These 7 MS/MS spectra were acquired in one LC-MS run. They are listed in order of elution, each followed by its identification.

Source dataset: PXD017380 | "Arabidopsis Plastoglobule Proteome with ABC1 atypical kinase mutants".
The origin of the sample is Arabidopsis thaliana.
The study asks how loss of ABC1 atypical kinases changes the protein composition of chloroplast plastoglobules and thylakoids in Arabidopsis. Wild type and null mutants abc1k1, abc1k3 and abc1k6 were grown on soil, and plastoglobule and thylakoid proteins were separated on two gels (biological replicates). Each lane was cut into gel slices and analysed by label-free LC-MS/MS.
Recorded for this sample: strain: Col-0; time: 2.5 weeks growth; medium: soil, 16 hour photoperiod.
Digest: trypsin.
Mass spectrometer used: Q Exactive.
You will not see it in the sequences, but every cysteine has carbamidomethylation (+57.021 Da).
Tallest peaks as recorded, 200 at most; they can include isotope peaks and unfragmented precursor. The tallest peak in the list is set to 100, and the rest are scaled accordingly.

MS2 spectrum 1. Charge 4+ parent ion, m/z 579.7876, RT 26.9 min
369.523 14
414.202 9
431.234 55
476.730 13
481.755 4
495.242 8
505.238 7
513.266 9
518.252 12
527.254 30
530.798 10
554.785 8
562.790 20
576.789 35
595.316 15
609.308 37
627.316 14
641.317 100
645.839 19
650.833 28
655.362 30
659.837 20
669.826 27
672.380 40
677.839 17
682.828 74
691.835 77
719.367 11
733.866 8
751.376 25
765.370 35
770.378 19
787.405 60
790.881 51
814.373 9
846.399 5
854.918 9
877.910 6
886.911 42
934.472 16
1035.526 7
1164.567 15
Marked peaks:
641.317 → b12++
691.835 → b13++
682.828 → b13-H2O++
787.405 → y6+
431.234 → y3+
886.911 → b16++
672.380 → y5+
576.789 → b11++
765.370 → b14++
527.254 → b10++
770.378 → y6-NH3+
934.472 → y7+
1164.567 → y9+
476.730 → b9++
518.252 → b10-H2O++
814.373 → b15-NH3++
1035.526 → y8+
877.910 → b16-H2O++
Peptide candidates:
1. RHSGRPGGM[Oxidation]TVETFDQLQQR [90%]

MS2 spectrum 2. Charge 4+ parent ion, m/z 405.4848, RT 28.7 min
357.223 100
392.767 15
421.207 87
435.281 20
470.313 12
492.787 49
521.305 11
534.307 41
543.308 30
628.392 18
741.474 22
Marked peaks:
357.223 → y3-CH4SO+
492.787 → b9++
534.307 → y4+
543.308 → b10++
741.474 → b6+
628.392 → b5+
Peptide candidates:
1. FRKPVIAGDTLVM[Oxidation]R [90%]

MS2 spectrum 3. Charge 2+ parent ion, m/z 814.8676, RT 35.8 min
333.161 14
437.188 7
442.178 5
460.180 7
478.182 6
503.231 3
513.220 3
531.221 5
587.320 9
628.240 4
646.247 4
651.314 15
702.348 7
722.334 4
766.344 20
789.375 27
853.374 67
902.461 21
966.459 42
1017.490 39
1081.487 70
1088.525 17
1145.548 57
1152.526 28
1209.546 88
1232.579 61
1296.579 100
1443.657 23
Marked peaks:
1296.579 → y12+
1209.546 → y11+
1081.487 → y9+
853.374 → y7+
1232.579 → y12-CH4SO+
1145.548 → y11-CH4SO+
966.459 → y8+
1017.490 → y9-CH4SO+
1152.526 → y10+
789.375 → y7-CH4SO+
1443.657 → y13+
902.461 → y8-CH4SO+
766.344 → y6+
1088.525 → y10-CH4SO+
651.314 → y5+
333.161 → b3+
587.320 → y5-CH4SO+
460.180 → b5-NH3+
702.348 → y6-CH4SO+
437.188 → y3+
531.221 → b6-NH3+
722.334 → y13++
646.247 → b7-NH3+
Peptide candidates:
1. ANFSGADLSDTLM[Oxidation]DR [99%]

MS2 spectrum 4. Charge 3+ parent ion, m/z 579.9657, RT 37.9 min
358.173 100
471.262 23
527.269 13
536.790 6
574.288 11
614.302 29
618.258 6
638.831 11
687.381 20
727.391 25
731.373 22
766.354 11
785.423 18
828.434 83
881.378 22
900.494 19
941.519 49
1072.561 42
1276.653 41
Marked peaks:
828.434 → y7+
941.519 → y8+
1072.561 → y9+
1276.653 → y11+
614.302 → y5+
727.391 → y6+
471.262 → y8++
731.373 → y13++
527.269 → y4+
574.288 → parent-NH3+++
638.831 → y11++
536.790 → y9++
Peptide candidates:
1. YIGQGFMITLSHTNR [99%]

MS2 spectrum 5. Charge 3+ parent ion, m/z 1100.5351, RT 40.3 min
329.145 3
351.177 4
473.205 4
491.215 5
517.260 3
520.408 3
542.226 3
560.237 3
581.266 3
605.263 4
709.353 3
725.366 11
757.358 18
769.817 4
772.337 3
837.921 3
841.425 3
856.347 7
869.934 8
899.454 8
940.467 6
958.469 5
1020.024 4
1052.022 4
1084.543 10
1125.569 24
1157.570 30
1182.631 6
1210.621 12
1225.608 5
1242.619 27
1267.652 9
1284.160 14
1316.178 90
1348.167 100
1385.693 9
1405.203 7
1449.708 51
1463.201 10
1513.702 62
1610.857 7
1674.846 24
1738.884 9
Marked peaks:
1348.167 → y25++
1316.178 → y25-CH4SO++
1513.702 → y13+
1449.708 → y13-CH4SO+
1157.570 → y21++
1242.619 → y23++
1125.569 → y21-CH4SO++
757.358 → y13++
1210.621 → y23-CH4SO++
1738.884 → y15+
869.934 → y15++
1405.203 → y26++
856.347 → b8-NH3+
491.215 → b4+
351.177 → y3+
605.263 → b5+
473.205 → b4-H2O+
517.260 → y5-CH4SO+
329.145 → VDN internal
581.266 → y5+
841.425 → y7+
Peptide candidates:
1. EFVDNPNGLFSAQAAPKPPPAM[Oxidation]YFITEGM[Oxidation]K [90%]

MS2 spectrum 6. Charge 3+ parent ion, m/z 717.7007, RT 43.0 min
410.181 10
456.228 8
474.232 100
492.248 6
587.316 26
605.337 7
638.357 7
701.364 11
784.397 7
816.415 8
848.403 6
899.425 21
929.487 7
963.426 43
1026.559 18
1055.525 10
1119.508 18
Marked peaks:
474.232 → y4+
963.426 → y8+
587.316 → y5+
899.425 → y8-CH4SO+
1119.508 → y10+
701.364 → y6+
1055.525 → y10-CH4SO+
456.228 → y4-H2O+
784.397 → y7-CH4SO+
605.337 → b6+
492.248 → b5+
848.403 → y7+
Peptide candidates:
1. SFGSLIVLTNGVDM[Oxidation]NLPSDR [90%]

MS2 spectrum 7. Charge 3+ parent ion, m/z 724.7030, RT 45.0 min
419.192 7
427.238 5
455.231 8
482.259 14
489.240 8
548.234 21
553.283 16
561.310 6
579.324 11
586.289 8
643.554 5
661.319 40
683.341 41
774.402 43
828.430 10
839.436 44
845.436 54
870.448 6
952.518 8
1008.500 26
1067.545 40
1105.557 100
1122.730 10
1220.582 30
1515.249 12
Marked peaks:
1105.557 → y9+
845.436 → y7+
839.436 → b8+
774.402 → y6+
683.341 → PPPYID internal
661.319 → y5+
1067.545 → b10+
1220.582 → y10+
1008.500 → y8+
548.234 → y4+
553.283 → y9++
482.259 → b5+
579.324 → b6+
455.231 → PPPY internal
489.240 → PYID internal
586.289 → PPYID internal
952.518 → b9+
419.192 → y3+
561.310 → b6-H2O+
Peptide candidates:
1. TPVSPPPYIDPYALLEDER [98%]